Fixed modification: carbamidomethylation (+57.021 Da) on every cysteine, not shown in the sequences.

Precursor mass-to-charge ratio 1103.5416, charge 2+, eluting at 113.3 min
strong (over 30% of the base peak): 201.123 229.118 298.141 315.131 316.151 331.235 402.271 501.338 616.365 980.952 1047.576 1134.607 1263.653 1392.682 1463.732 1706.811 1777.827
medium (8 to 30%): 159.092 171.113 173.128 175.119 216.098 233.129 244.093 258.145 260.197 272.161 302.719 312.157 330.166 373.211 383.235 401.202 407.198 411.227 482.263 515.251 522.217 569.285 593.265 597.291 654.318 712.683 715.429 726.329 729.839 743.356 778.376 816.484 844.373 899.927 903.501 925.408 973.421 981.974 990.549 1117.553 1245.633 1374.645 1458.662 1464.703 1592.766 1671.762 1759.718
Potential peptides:
  VESLANEAEESGSSTVDVAALK (confidence 0.99)
Modified residues: none | Backbone bonds with an ion: 19 of 21 | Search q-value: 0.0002 | Neutral mass: 2205.069 Da | Stretches of unproven order: V1-E2, L21-K22
Matched peaks: 1463.732 is y15+, 402.271 is y4+, 1392.682 is y14+, 1134.607 is y12+, 1706.811 is y17+, 229.118 is b2+, 1263.653 is y13+, 316.151 is b3+, 501.338 is y5+, 616.365 is y6+, 980.952 is y20-NH3++, 298.141 is b3-H2O+, 1047.576 is y11+, 201.123 is a2+, 315.131 is int. ANE, 331.235 is y3+, 1777.827 is y18+, 1592.766 is y16+, 401.202 is int. ESLA, 260.197 is y2+, 244.093 is int. NE, 411.227 is b4-H2O+, 272.161 is int. SLA, 743.356 is b7+, 597.291 is b6-NH3+, 216.098 is int. NE-CO, 903.501 is y9+, 816.484 is y8+, 482.263 is b5-H2O+, 330.166 is int. ESL, 171.113 is int. VA, 312.157 is int. ESL-H2O, 726.329 is b7-NH3+, 990.549 is y10+, 715.429 is y7+, 1245.633 is y13-H2O+, 1117.553 is y12-NH3+

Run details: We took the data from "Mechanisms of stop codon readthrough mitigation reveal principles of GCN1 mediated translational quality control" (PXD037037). Organisms in this study: Caenorhabditis elegans and Homo sapiens. Digestion: trypsin. Which instrument and fragmentation? Q Exactive HF and HCD.